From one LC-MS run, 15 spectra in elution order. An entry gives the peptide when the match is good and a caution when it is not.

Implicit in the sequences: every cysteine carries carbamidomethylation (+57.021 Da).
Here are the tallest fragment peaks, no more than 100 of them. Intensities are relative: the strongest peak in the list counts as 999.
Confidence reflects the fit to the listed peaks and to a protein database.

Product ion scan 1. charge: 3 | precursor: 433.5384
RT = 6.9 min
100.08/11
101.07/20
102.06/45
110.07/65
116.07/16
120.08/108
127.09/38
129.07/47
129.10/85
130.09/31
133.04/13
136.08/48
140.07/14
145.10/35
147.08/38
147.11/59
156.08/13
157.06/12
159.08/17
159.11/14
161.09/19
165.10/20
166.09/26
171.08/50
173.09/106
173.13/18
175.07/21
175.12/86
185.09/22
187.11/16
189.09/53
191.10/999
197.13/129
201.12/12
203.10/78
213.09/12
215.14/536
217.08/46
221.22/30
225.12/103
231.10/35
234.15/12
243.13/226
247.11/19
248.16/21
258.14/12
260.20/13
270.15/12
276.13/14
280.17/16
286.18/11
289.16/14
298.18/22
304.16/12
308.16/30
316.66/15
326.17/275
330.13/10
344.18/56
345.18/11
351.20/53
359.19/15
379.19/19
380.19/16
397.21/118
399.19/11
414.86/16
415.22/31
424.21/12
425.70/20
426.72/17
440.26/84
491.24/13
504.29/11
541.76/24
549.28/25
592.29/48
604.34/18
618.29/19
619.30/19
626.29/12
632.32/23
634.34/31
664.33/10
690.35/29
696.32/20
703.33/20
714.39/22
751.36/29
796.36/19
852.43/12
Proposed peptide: TDTETSSHPAPR
Confidence: 90%
Modifications: none | Bond coverage: 6 of 11
Assignments: y1 +R = 175.12 | y4 +PAP = 440.26 | y5++ +H = 289.16 | y8 +TSS = 852.43 | y8++ = 426.72 | y9++ +E = 491.24 | y10++ +T = 541.76 | b2 +TD = 217.08 | a2 = 189.09 | E immonium = 102.06 | H immonium = 110.07

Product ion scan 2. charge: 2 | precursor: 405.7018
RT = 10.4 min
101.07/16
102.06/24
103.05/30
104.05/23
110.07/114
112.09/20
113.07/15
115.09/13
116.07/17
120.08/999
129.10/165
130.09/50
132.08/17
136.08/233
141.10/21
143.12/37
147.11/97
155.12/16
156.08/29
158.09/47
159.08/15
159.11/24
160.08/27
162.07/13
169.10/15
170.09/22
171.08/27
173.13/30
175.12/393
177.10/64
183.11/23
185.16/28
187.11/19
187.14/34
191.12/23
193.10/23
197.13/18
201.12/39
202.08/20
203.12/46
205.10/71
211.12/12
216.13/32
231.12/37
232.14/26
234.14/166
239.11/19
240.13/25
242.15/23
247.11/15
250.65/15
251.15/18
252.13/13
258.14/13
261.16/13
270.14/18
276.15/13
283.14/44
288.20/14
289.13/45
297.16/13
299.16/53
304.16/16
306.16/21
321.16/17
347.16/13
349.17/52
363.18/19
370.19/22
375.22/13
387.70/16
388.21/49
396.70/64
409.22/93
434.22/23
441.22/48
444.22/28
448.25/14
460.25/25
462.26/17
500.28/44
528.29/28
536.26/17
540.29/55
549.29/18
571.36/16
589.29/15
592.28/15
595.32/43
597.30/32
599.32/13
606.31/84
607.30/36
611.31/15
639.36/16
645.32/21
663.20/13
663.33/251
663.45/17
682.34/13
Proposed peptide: FGGSLDSK
Confidence: 99%
Modifications: none | Bond coverage: 7 of 7
Assignments: y1 +K = 147.11 | y2 +S = 234.14 | y3 +D = 349.17 | y4 +L = 462.26 | y5 +S = 549.29 | y6 +G = 606.31 | y7 +G = 663.33 | b2 +FG = 205.10 | y1-H2O = 129.10 | y1-NH3 = 130.09 | y2-H2O = 216.13 | y7-H2O = 645.32 | b5-H2O = 444.22 | a2 = 177.10 | int(SL-CO) = 173.13 | int(SL-H2O) = 183.11 | int(SL) = 201.12 | int(GGS) = 202.08 | int(GSL-H2O) = 240.13 | int(GSL) = 258.14 | F immonium = 120.08

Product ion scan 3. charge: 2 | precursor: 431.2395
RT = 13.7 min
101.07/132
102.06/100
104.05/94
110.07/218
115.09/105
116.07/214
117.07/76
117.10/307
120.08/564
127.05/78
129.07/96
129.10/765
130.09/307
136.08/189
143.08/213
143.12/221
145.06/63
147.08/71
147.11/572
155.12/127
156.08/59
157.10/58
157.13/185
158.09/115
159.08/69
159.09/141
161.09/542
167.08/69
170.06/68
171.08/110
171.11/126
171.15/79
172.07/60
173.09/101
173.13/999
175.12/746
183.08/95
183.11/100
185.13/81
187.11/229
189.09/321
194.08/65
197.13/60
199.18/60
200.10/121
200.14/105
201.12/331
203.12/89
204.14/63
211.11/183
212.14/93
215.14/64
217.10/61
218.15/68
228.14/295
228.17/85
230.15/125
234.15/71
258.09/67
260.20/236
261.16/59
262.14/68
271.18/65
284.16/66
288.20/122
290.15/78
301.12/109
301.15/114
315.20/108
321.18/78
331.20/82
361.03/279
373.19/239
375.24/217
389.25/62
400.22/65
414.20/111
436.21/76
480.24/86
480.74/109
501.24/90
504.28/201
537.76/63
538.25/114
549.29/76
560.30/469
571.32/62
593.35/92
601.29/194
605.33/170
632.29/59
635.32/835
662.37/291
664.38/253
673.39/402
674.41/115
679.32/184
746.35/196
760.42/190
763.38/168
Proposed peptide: TSLGNELK
Confidence: 99%
Modifications: none | Bond coverage: 5 of 7
Assignments: y1 +K = 147.11 | y2 +L = 260.20 | y5 +GNE = 560.30 | y6 +L = 673.39 | y7 +S = 760.42 | b2 +TS = 189.09 | y1-H2O = 129.10 | y1-NH3 = 130.09 | b2-H2O = 171.08 | b3-H2O = 284.16 | a2 = 161.09 | E immonium = 102.06

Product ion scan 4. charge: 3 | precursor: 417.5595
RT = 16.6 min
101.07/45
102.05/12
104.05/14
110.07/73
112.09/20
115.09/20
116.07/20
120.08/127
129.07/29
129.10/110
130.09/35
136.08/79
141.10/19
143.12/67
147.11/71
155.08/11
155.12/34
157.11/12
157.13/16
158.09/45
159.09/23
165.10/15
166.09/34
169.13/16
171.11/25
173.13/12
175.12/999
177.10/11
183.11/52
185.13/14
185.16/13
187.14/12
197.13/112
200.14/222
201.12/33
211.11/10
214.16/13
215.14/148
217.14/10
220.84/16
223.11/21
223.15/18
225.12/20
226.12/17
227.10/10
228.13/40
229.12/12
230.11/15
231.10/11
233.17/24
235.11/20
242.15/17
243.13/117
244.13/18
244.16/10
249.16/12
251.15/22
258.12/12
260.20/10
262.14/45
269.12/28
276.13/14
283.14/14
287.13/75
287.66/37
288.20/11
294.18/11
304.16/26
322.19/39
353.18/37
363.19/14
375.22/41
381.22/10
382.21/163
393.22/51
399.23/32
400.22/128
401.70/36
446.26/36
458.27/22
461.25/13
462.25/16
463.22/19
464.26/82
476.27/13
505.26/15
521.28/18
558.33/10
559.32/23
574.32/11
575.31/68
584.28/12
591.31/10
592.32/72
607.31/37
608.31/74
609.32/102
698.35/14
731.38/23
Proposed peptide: QIGGPMHQLAAK
Confidence: 75%
Assignments: y1 +K = 147.11 | y10++ = 505.26 | b2 +QI = 242.15 | b6 = 584.28 | y1-H2O = 129.10 | y1-NH3 = 130.09 | y2-H2O = 200.14 | y2-NH3 = 201.12 | b2-NH3 = 225.12 | a1 = 101.07 | a2 = 214.16 | M immonium = 104.05 | H immonium = 110.07

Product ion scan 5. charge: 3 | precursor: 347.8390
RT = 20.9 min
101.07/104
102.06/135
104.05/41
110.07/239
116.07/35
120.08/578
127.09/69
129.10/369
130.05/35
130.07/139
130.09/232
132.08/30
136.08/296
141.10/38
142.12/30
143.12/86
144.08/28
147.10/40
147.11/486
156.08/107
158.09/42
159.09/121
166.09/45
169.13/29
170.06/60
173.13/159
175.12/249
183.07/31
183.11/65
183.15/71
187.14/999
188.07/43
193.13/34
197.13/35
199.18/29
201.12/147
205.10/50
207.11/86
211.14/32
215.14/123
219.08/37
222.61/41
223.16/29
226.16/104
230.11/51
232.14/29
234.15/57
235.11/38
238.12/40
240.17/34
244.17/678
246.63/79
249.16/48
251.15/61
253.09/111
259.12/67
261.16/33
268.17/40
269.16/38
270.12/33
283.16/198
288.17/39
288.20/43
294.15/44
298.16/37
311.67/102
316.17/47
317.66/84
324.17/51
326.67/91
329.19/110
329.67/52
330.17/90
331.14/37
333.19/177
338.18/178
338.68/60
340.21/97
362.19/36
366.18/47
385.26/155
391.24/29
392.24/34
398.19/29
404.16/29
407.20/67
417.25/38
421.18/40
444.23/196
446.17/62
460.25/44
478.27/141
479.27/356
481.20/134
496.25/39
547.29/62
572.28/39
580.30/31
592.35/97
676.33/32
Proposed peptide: DLHDVEWK
Confidence: 95%
Modifications: none | Bond coverage: 5 of 7
Assignments: y1 +K = 147.11 | y2 +W = 333.19 | y5 +DVE = 676.33 | y6++ +H = 407.20 | b3 +DLH = 366.18 | b4 +D = 481.20 | y1-H2O = 129.10 | y1-NH3 = 130.09 | y2-NH3 = 316.17 | y3-H2O = 444.23 | y3-H2O++ = 222.61 | y6-H2O++ = 398.19 | a2 = 201.12 | a3 = 338.18 | E immonium = 102.06 | H immonium = 110.07 | W immonium = 159.09

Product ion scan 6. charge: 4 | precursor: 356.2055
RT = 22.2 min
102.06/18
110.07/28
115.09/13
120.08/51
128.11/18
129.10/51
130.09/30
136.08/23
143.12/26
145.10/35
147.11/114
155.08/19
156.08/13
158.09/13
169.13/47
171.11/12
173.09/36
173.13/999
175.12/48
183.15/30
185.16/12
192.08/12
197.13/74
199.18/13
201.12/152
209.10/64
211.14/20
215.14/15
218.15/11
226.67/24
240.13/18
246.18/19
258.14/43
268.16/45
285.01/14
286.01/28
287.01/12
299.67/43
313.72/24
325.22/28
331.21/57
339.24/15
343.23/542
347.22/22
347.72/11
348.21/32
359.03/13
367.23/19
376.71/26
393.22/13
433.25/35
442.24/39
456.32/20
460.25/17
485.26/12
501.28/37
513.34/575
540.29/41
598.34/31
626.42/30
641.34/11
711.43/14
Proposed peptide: LPIHHIPGPEGVR
Confidence: 90%
Modifications: none | Bond coverage: 7 of 12 | Organism: Arabidopsis thaliana
Assignments: y1 +R = 175.12 | y3 +GV = 331.21 | y4 +E = 460.25 | b2 +LP = 211.14 | b5 +IHH = 598.34 | b5++ = 299.67 | b6 +I = 711.43 | b8++ +PG = 433.25 | y1-NH3 = 158.09 | y4-H2O = 442.24 | a2 = 183.15 | E immonium = 102.06 | H immonium = 110.07

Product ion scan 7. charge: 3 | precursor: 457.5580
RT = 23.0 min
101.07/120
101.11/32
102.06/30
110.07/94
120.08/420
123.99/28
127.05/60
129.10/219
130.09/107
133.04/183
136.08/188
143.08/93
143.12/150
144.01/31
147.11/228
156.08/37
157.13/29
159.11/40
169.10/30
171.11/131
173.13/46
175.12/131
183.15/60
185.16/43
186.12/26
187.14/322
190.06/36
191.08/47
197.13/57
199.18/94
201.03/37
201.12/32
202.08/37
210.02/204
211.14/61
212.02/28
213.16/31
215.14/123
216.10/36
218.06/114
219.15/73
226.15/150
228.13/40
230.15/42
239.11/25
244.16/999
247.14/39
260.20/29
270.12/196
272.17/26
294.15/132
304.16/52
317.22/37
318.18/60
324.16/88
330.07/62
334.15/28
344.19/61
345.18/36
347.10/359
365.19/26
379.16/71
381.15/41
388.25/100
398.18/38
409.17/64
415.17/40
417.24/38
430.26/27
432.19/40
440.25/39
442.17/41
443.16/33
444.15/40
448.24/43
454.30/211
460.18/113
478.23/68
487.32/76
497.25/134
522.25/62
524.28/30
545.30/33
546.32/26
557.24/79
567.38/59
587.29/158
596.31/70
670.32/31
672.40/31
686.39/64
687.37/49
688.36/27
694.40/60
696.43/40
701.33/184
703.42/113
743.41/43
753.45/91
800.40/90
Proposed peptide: YSQVVSNALDM[Oxidation]K
Confidence: 90%
Modifications: oxidation on M11 | Bond coverage: 5 of 11
Assignments: y1 +K = 147.11 | y2 +M[Oxidation] = 294.15 | y3 +D = 409.17 | b3 +YSQ = 379.16 | b4 +V = 478.23 | y1-H2O = 129.10 | y1-NH3 = 130.09 | y2-CH4SO = 230.15 | y3-CH4SO = 345.18 | Q immonium = 101.07 | K immonium = 101.11 | Y immonium = 136.08
Likely co-fragmented peptide: CGEIPIPK (2+, m/z 457.24): b2 = 218.06 | y2 = 244.16 | b3 = 347.10 | y4 = 454.30 | b4 = 460.18 | b5 = 557.24 | y5 = 567.38 | b6 = 670.32 | y6 = 696.43 | y7 = 753.45

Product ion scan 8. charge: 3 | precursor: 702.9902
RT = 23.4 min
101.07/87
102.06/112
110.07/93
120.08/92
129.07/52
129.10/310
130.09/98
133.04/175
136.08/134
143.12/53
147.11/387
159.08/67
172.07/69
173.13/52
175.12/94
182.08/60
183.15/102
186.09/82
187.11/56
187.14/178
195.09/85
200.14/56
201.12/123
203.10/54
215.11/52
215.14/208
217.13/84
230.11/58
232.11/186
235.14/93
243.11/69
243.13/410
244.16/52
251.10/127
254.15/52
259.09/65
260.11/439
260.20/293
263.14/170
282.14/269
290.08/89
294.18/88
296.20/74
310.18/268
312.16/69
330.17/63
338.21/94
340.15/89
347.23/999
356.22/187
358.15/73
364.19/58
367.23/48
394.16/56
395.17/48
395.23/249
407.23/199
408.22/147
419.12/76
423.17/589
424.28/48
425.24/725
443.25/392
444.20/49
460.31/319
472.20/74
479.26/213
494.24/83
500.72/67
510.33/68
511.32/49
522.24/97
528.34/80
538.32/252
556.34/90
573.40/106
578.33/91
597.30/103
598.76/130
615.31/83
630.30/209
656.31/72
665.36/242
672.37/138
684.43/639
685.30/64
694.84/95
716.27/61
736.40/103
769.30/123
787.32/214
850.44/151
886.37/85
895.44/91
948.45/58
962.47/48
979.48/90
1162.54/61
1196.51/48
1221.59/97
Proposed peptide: VGCGGGGGGGAVGGGAENASVANFK
Confidence: 98%
Modifications: only the fixed ones | Bond coverage: 12 of 24
Assignments: y1 +K = 147.11 | y2 +F = 294.18 | y3 +N = 408.22 | y4 +A = 479.26 | y5 +V = 578.33 | y6 +S = 665.36 | y7 +A = 736.40 | y8 +N = 850.44 | y9 +E = 979.48 | y13 = 1221.59 | b10 = 716.27 | b11 +A = 787.32 | b12 +V = 886.37 | y1-NH3 = 130.09 | y9-NH3 = 962.47 | b11-H2O = 769.30 | a2 = 129.10 | E immonium = 102.06 | F immonium = 120.08 | C(cam) immonium = 133.04

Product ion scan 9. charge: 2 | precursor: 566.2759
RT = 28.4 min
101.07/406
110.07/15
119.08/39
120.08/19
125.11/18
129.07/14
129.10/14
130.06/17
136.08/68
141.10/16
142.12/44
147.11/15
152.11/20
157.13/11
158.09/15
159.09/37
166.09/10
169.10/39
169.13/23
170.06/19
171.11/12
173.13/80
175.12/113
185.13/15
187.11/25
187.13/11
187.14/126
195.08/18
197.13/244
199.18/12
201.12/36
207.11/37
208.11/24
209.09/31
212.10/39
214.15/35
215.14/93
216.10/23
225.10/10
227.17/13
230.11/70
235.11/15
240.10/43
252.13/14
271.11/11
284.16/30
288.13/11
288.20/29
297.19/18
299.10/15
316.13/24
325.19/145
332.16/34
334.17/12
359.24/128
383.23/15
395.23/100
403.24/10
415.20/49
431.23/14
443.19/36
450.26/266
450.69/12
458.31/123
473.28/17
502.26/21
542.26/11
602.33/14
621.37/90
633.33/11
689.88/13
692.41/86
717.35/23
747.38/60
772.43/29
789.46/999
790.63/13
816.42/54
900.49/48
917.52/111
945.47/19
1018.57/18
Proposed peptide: WEVDEANLR
Confidence: 90%
Modifications: none | Bond coverage: 7 of 8
Assignments: y1 +R = 175.12 | y2 +L = 288.20 | y4 +AN = 473.28 | y5 +E = 602.33 | y6 +D = 717.35 | y7 +V = 816.42 | y8 +E = 945.47 | b2 +WE = 316.13 | b3 +V = 415.20 | y1-NH3 = 158.09 | a2 = 288.13 | W immonium = 159.09

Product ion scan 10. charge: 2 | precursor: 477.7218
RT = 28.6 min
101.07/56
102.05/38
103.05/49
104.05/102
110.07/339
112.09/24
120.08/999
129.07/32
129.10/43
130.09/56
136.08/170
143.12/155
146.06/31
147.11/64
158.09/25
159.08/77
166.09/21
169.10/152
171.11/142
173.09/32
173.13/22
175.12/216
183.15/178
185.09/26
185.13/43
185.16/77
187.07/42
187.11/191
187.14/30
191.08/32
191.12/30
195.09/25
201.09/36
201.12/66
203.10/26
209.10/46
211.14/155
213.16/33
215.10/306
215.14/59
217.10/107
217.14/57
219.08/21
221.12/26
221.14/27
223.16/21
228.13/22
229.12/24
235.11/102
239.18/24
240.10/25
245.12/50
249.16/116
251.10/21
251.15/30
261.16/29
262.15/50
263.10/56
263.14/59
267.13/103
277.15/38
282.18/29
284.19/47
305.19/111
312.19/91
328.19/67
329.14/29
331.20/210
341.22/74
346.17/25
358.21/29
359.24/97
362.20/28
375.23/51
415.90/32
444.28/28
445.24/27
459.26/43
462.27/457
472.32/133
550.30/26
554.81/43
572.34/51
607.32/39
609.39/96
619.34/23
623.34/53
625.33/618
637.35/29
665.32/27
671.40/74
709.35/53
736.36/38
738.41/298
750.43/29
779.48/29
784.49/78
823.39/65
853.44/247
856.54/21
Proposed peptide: MSADDFIR
Confidence: 98%
Modifications: none | Bond coverage: 5 of 7
Assignments: y1 +R = 175.12 | y4 +DFI = 550.30 | y5 +D = 665.32 | y6 +A = 736.36 | y7 +S = 823.39 | b2 +MS = 219.08 | y1-NH3 = 158.09 | a2 = 191.08 | M immonium = 104.05 | R-NH3 immonium = 112.09 | F immonium = 120.08
Likely co-fragmented peptide: VDIYSLSR (2+, m/z 476.76): b2 = 215.10 | y2 = 262.15 | b3 = 328.19 | y3 = 375.23 | y4 = 462.27 | y5 = 625.33 | y6 = 738.41 | y7 = 853.44

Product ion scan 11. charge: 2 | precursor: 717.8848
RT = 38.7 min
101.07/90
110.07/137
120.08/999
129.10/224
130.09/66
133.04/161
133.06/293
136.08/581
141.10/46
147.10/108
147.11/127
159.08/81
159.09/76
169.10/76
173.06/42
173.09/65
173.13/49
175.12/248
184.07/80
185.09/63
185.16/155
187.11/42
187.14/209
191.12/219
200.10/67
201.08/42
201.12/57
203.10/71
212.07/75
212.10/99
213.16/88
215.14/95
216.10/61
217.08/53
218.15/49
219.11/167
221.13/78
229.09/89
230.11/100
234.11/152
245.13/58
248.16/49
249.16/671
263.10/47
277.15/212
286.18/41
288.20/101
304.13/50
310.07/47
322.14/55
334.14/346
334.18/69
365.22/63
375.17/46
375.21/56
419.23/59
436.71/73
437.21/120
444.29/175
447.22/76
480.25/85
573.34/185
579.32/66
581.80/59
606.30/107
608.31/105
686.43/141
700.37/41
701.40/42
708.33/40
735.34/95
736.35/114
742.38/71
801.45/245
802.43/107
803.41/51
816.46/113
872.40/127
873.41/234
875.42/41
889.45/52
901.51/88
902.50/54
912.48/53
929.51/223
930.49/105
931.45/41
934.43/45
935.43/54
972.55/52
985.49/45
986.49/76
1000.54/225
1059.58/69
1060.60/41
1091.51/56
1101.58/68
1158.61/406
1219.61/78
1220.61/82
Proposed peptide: LYGTAQDIEGVIR
Confidence: 99%
Modifications: none | Bond coverage: 10 of 12
Assignments: y1 +R = 175.12 | y2 +I = 288.20 | y4 +GV = 444.29 | y5 +E = 573.34 | y6 +I = 686.43 | y7 +D = 801.45 | y8 +Q = 929.51 | y9 +A = 1000.54 | y10 +T = 1101.58 | y11 +G = 1158.61 | b2 +LY = 277.15 | b3 +G = 334.18 | y8-NH3 = 912.48 | a2 = 249.16 | int(GTA-H2O) = 212.10 | int(GTA) = 230.11 | int(YGT-H2O) = 304.13 | int(YGT) = 322.14 | Q immonium = 101.07 | Y immonium = 136.08

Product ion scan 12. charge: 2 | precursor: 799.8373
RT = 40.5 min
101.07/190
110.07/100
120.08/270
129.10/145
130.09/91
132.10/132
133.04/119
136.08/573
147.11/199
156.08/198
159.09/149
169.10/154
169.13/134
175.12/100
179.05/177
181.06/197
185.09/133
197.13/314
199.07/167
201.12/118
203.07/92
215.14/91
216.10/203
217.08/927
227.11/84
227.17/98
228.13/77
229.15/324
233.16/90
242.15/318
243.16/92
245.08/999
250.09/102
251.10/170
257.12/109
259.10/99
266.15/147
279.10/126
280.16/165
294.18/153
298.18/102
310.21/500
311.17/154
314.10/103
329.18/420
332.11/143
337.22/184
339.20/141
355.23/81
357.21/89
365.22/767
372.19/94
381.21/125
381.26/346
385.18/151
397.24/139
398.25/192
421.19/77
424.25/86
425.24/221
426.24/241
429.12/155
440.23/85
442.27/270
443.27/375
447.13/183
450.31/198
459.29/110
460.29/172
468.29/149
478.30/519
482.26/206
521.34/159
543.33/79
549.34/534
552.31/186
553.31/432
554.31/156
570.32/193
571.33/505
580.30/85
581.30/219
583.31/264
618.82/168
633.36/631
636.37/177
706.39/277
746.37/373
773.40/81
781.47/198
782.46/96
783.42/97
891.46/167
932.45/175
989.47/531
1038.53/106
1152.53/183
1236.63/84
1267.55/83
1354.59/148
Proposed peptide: DESDYGWYTTSFK
Confidence: 99%
Modifications: none | Bond coverage: 10 of 12
Assignments: y1 +K = 147.11 | y2 +F = 294.18 | y4 +TS = 482.26 | y5 +T = 583.31 | y6 +Y = 746.37 | y7 +W = 932.45 | y8 +G = 989.47 | y9 +Y = 1152.53 | y10 +D = 1267.55 | y11 +S = 1354.59 | b2 +DE = 245.08 | b3 +S = 332.11 | b4 +D = 447.13 | y1-H2O = 129.10 | y1-NH3 = 130.09 | b3-H2O = 314.10 | b4-H2O = 429.12 | a2 = 217.08 | F immonium = 120.08 | Y immonium = 136.08 | W immonium = 159.09

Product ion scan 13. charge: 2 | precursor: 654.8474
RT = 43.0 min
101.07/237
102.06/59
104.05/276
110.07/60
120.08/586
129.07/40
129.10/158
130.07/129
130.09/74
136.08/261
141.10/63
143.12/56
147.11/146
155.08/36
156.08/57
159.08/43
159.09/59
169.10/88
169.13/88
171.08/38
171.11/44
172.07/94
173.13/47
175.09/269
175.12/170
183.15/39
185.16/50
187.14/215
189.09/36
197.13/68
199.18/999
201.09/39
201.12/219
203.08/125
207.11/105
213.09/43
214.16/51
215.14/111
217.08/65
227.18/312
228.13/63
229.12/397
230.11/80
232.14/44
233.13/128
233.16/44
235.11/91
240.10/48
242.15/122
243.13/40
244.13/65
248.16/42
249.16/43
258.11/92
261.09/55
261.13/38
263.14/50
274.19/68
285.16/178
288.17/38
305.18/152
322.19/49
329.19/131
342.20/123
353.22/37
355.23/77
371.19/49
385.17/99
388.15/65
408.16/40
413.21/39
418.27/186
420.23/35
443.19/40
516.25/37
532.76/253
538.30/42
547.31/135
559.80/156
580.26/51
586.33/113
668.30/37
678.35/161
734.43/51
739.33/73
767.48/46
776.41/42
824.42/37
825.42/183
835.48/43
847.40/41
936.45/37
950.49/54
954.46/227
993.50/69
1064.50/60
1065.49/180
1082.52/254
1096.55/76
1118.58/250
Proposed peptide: IIQEFMELGTK
Confidence: 99%
Modifications: none | Bond coverage: 9 of 10
Assignments: y1 +K = 147.11 | y2 +T = 248.16 | y3 +G = 305.18 | y4 +L = 418.27 | y5 +E = 547.31 | y6 +M = 678.35 | y7 +F = 825.42 | y7++ = 413.21 | y8 +E = 954.46 | y9 +Q = 1082.52 | b2 +II = 227.18 | b3 +Q = 355.23 | y1-H2O = 129.10 | y1-NH3 = 130.09 | y8-H2O = 936.45 | y9-H2O = 1064.50 | y9-NH3 = 1065.49 | y9-H2O++ = 532.76 | a2 = 199.18 | int(IQE) = 371.19 | int(EFM) = 408.16 | Q immonium = 101.07 | E immonium = 102.06 | M immonium = 104.05 | F immonium = 120.08

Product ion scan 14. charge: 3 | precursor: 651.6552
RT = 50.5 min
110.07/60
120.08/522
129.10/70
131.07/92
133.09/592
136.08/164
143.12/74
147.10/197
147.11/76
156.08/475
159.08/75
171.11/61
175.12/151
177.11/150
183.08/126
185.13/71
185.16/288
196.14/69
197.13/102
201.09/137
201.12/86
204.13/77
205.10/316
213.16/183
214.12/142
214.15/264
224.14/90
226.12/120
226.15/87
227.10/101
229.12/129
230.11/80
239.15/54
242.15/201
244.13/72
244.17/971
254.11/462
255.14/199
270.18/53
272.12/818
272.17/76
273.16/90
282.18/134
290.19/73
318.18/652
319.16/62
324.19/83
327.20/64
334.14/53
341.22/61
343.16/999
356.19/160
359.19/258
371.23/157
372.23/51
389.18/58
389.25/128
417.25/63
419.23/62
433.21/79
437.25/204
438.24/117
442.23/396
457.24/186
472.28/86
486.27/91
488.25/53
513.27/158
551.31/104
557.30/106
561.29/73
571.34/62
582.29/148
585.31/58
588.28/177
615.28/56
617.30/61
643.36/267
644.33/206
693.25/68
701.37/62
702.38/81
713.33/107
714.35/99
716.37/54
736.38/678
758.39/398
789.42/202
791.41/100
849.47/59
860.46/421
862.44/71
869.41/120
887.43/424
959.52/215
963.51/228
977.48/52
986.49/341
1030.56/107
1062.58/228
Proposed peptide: LVSVPEMGYDAFSADVPR
Confidence: 90%
Modifications: none | Bond coverage: 10 of 17
Assignments: y1 +R = 175.12 | y2 +P = 272.17 | y3 +V = 371.23 | y4 +D = 486.27 | y5 +A = 557.30 | y6 +S = 644.33 | y7 +F = 791.41 | y8 +A = 862.44 | y9 +D = 977.48 | b2 +LV = 213.16 | y2-NH3 = 255.14 | b3-H2O = 282.18 | a2 = 185.16 | F immonium = 120.08 | Y immonium = 136.08

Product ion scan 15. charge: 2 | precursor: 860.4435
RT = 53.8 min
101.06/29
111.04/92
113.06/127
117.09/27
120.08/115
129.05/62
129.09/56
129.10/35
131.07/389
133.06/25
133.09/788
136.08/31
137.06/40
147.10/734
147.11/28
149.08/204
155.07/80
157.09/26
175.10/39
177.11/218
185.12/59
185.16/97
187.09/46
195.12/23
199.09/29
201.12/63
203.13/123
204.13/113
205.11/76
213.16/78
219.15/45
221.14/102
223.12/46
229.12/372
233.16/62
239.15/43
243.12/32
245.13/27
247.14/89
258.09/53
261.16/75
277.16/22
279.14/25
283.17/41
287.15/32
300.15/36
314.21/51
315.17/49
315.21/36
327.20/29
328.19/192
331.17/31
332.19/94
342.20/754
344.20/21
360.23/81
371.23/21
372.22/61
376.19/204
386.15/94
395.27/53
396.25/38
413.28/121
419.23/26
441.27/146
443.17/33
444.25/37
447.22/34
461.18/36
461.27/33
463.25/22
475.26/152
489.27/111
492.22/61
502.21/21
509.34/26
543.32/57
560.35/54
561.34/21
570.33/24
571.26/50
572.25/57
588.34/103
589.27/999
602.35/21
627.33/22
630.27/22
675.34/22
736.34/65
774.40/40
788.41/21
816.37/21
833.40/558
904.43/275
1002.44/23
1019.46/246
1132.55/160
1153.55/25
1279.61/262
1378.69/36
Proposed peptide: LDLVFLDAPFPCQGK
Confidence: 99%
Modifications: only the fixed ones | Bond coverage: 13 of 14
Assignments: y1 +K = 147.11 | y2 +G = 204.13 | y3 +Q = 332.19 | y4 +C = 492.22 | y5 +P = 589.27 | y6 +F = 736.34 | y7 +P = 833.40 | y8 +A = 904.43 | y9 +D = 1019.46 | y10 +L = 1132.55 | y11 +F = 1279.61 | y12 +V = 1378.69 | b2 +LD = 229.12 | b3 +L = 342.20 | b4 +V = 441.27 | b5 +F = 588.34 | y1-H2O = 129.10 | y3-NH3 = 315.17 | y5-NH3 = 572.25 | y7-NH3 = 816.37 | y9-NH3 = 1002.44 | b5-H2O = 570.33 | a2 = 201.12 | a4 = 413.28 | a5 = 560.35 | int(LV-CO) = 185.16 | int(LV) = 213.16 | int(VF-CO) = 219.15 | int(FL-CO) = 233.16 | int(PF) = 245.13 | int(VF) = 247.14 | int(PC) = 258.09 | int(FL) = 261.16 | int(LDA) = 300.15 | int(DLV) = 328.19 | int(LVF) = 360.23 | int(FLD) = 376.19 | int(PCQ) = 386.15 | int(PCQG) = 443.17 | int(DLVF) = 475.26 | int(PFPC) = 502.21 | int(PFPCQ) = 630.27 | F immonium = 120.08

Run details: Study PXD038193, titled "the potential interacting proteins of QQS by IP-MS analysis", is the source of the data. Source organism: Arabidopsis thaliana. Anthers at flower stages 12-15 were collected; proteins were immunoprecipitated via the FLAG or GFP tag and analysed by LC-MS/MS on an LTQ instrument. Protein cleavage by trypsin. For these measurements the instrument was LTQ and fragmentation was done by HCD.